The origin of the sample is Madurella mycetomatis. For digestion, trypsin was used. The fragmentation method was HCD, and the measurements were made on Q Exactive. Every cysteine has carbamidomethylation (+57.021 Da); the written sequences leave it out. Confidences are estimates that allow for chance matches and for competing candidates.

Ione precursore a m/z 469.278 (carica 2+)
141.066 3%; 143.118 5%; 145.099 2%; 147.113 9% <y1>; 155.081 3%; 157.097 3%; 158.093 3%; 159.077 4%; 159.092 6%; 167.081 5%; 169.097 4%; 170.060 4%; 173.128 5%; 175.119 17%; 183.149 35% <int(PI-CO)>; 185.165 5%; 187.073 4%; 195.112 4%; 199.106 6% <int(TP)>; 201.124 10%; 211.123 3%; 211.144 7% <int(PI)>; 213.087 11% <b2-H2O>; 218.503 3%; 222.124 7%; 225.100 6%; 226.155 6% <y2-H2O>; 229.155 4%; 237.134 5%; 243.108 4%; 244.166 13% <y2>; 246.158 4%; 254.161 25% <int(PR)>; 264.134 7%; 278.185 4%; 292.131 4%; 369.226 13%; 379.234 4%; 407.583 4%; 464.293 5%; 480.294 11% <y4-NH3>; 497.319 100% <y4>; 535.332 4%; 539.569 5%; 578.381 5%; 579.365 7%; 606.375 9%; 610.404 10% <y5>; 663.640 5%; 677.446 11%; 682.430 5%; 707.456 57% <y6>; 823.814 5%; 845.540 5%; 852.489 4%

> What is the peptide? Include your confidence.
(+42.01)-STPIPRPK
Probability: 0.99
Next best: none in contention

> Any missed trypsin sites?
Zero missed sites.

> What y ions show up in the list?
y1, y2, y4, y5 and y6.

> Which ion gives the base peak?
The ion at m/z 497.319 is y4, corresponding to the last 4 residues (PRPK), charge 1+.